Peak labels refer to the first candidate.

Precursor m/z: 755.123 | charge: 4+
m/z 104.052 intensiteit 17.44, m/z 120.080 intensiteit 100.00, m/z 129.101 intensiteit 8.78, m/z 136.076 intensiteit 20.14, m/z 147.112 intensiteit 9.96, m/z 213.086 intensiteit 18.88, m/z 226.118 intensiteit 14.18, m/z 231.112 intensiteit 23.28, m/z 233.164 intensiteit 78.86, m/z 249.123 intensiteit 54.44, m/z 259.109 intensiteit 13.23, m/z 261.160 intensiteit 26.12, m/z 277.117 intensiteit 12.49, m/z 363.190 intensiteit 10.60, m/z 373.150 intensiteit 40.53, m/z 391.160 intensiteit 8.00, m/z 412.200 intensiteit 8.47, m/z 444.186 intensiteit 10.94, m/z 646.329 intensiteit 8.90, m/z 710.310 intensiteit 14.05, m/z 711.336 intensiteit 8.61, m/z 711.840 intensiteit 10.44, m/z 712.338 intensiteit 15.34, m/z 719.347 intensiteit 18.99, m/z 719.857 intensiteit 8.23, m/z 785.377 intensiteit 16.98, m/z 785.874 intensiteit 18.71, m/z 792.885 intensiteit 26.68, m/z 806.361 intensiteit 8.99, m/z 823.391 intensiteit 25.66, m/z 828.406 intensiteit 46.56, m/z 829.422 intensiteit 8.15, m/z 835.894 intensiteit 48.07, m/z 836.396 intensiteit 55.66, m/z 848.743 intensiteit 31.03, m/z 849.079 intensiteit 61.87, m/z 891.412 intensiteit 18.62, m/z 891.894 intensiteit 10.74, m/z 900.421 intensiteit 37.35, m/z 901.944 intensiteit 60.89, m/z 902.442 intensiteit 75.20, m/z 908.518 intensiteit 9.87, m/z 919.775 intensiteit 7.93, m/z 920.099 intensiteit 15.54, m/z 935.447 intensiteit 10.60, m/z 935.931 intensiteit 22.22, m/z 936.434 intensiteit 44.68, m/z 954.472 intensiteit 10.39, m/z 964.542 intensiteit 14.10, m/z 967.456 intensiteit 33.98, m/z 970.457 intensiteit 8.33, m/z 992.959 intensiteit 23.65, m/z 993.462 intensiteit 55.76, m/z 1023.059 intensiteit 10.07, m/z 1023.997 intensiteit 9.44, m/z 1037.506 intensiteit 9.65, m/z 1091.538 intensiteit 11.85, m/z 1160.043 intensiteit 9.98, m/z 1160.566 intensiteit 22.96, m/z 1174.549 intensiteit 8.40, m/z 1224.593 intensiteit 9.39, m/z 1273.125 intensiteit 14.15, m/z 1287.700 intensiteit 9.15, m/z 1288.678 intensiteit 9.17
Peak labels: imm. M 104.052; imm. F 120.080; y1-H2O 129.101; y1 147.112; a2 233.164; b2 261.160; y11²⁺ 719.347; y12²⁺ 792.885; y13²⁺ 828.406; y21³⁺ 848.743; y21³⁺+i 849.079; y14²⁺ 901.944; y14²⁺+i 902.442; y7 954.472; y15²⁺ 967.456; b9 970.457; y16²⁺ 1023.997; y8 1091.538; y19²⁺ 1160.043; b21²⁺ 1224.593
Rank 1: FIPDPQGTNLMFAFFAQHFTHQFFK as its M+1 isotope
Confidence in the match: good, 90%
PTMs: none; Chemical formula: C147H198N34O34S; Theoretical neutral mass: 3015.4530 Da; Explained intensity: 44%; Bond coverage: 13 of 24

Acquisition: Sample origin: Homo sapiens. Cleavage enzyme: trypsin. Peptide fragmentation: HCD.